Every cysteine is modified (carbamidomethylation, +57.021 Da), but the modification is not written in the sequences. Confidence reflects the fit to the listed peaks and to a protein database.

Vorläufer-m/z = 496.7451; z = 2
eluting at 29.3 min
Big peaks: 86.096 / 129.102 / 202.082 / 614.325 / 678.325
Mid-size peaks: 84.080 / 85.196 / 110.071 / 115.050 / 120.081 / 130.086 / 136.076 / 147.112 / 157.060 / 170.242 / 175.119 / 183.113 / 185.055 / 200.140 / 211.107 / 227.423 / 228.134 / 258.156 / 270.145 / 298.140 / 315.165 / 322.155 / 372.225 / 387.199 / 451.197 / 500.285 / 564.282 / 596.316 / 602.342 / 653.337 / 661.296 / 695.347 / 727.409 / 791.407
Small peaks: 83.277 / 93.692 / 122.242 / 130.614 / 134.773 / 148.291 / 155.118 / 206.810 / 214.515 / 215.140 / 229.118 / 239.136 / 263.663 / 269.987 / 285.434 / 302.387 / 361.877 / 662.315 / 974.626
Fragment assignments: 175.119 is y1 | 322.155 is y2 | 451.197 is y3 | 564.282 is y4 | 678.325 is y5 | 791.407 is y6 | 202.082 is b2 | 315.165 is b3 | 258.156 is y2-CH4SO | 500.285 is y4-CH4SO | 614.325 is y5-CH4SO | 661.296 is y5-NH3 | 727.409 is y6-CH4SO | 387.199 is y6-H2O²⁺ | 185.055 is b2-NH3 | 298.140 is b3-NH3 | 200.140 is NI-CO internal | 228.134 is NI internal | 86.096 is imm. L/I
Call: SNINLEM[Oxidation]R, secure
Mods: oxidation on M7; Backbone bonds with an ion: 6 of 7; Neutral mass: 991.476 Da; Stretches of unproven order: S1-N2

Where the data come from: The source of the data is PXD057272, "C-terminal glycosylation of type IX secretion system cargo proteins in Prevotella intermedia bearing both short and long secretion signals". The biological source of the sample is Prevotella intermedia ATCC 25611 = DSM 20706. Sample details: strain: ATCC 25611; medium: brain-heart infusion and tryptic soy broth with hemin, vitamin K and cysteine; time: 24 h growth. Proteins were digested with trypsin. MS instrument: Orbitrap Fusion Lumos.